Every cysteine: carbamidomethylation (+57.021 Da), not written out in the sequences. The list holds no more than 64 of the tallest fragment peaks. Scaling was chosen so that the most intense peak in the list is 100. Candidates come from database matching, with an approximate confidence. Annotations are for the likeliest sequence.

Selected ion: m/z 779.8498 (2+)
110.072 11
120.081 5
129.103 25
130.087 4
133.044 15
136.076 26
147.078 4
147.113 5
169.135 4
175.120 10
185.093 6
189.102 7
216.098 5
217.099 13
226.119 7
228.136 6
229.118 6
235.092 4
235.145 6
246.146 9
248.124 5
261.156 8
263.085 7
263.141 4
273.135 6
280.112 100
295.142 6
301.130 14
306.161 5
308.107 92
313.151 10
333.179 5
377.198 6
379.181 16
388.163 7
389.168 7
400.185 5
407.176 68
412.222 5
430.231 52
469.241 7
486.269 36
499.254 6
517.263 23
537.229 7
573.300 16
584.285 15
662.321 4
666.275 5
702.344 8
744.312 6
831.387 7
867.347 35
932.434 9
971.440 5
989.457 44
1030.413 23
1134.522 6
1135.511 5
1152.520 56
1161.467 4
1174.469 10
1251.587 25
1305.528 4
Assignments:
  147.113 y1+ +K
  261.156 y2+ +N
  486.269 y4+ +PQ
  573.300 y5+ +S
  702.344 y6+ +E
  831.387 y7+ +E
  932.434 y8+ +T
  989.457 y9+ +G
  1152.520 y10+ +Y
  1251.587 y11+ +V
  308.107 b2+ +CF
  407.176 b3+ +V
  129.103 y1-H2O+
  130.087 y1-NH3+
  469.241 y4-NH3+
  971.440 y9-H2O+
  389.168 b3-H2O+
  133.044 a1+
  280.112 a2+
  379.181 a3+
  185.093 internal-SP
  226.119 internal-PQ
  235.145 internal-VY-CO
  263.141 internal-VY
  295.142 internal-SPQ-H2O
  313.151 internal-SPQ
  120.081 imm F
  136.076 imm Y
Plausible peptides:
* CFVYGTEESPQNK [very high, 99%]
Precursor mass error: +5.2 ppm
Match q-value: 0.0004
Specificity: one end was not made by the enzyme

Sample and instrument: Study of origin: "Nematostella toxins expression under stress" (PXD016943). The sample originates from Nematostella vectensis. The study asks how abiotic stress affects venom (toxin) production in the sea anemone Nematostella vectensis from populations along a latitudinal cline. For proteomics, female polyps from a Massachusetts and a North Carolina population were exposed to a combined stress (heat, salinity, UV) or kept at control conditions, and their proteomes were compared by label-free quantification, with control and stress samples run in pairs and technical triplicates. Recorded for this sample: material: whole polyps (3 females pooled); strain: North Carolina population; treatment: control (20 °C, normal conditions). The peptides come from proteins digested with trypsin. Instrument: Q Exactive (fragmentation by HCD).